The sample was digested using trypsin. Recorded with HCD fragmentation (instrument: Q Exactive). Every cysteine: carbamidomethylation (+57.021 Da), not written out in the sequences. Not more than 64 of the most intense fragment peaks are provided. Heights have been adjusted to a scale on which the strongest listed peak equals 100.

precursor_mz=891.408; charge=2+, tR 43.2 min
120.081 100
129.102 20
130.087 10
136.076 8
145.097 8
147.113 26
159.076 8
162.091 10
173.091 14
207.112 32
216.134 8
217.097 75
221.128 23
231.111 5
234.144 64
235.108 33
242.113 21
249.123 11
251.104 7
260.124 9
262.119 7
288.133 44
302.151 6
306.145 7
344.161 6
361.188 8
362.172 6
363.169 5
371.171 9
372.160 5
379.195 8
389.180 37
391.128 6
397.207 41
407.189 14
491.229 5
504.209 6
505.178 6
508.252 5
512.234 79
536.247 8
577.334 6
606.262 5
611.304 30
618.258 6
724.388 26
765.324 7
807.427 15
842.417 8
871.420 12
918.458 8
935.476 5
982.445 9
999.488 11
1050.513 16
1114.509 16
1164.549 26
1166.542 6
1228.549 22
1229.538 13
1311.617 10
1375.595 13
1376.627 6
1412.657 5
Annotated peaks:
147.11 y1
234.14 y2
397.21 y3
512.23 y4
611.30 y5
724.39 y6
871.42 y7
999.49 y8
1114.51 y9
1228.55 y10
235.11 b2
306.15 b3
407.19 b4
129.10 y1-H2O
130.09 y1-NH3
216.13 y2-H2O
379.20 y3-H2O
807.43 y7-CH4SO
935.48 y8-CH4SO
982.45 y8-NH3
1050.51 y9-CH4SO
1164.55 y10-CH4SO
606.26 y10-NH3 2+
1311.62 y11-CH4SO
217.10 b2-H2O
288.13 b3-H2O
389.18 b4-H2O
536.25 b5-H2O
765.32 b7-H2O
207.11 a2
145.10 internal AT-CO
159.08 internal SA
173.09 internal AT
221.13 internal TF-CO
231.11 internal TF-H2O
242.11 internal SAT-H2O
249.12 internal TF
251.10 internal YS
260.12 internal SAT
262.12 internal FN
363.17 internal TFN
391.13 internal DQM[Oxidation]
504.21 internal DQM[Oxidation]L
120.08 imm F
136.08 imm Y
Likeliest peptide: FSATFNDQM[Oxidation]LVDYSK (0.99)
PTMs: oxidation on M9
Formula: C79H116N18O27S
Theoretical neutral mass: 1780.7978 Da
Bond coverage: 13 of 14
Precursor neutral mass: 1780.801 Da
Stretches of unproven order: F1-S2